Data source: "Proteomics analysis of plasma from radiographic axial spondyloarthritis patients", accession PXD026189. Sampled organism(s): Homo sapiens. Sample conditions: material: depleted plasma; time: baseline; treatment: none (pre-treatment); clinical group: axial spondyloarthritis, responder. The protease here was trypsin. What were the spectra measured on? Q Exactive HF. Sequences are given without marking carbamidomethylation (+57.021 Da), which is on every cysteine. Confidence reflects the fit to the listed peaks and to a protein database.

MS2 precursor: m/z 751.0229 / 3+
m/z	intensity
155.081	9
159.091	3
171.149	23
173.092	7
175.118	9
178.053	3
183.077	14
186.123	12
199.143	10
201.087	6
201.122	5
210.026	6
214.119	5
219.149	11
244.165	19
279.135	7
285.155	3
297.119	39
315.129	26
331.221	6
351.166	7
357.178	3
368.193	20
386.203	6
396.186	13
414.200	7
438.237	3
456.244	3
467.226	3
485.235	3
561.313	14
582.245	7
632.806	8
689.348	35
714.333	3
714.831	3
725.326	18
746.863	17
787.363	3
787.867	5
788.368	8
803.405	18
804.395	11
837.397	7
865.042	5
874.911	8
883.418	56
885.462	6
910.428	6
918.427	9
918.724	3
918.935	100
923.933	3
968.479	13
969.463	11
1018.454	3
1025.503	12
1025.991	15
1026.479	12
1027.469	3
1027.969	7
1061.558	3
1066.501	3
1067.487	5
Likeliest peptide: EANVACLDLGFQQGADTQ(+0.98)RR at M+1
Estimated confidence: probable
Close rivals: none found
Mods: deamidation on Q18
Calculated monoisotopic mass: 2249.0495 Da
Protein: Complement factor I (CFI, P05156)
Organism: Homo sapiens
Measured neutral mass: 2250.047 Da (M+1 peak)
Stretches of unproven order: E1-A2, G10-Q13, G14-D16, T17-Q18
Assigned peaks:
- y1 +R, 175.118
- y2 +R, 331.221
- y4 +TQ(+0.98), 561.313
- y7 +GAD, 804.395
- y11 2+, 632.806
- y12 2+ +L, 689.348
- y13 2+ +D, 746.863
- y14 2+ +L, 803.405
- y15 2+ +C, 883.418
- y16 2+ +A, 918.935
- y17 2+ +V, 968.479
- y18 2+ +N, 1025.503
- b2 +EA, 201.087
- b3 +N, 315.129
- b4 +V, 414.200
- b5 +A, 485.235
- y7-NH3, 787.363
- y15-NH3 2+, 874.911
- y16-NH3 2+, 910.428
- b2-H2O, 183.077
- b3-H2O, 297.119
- b4-H2O, 396.186
- b5-H2O, 467.226
- a2, 173.092
- a4, 386.203
- internal-NV-CO, 186.123
- internal-NV, 214.119
- internal-ANV, 285.155
- y7-NH3 M+1, 788.368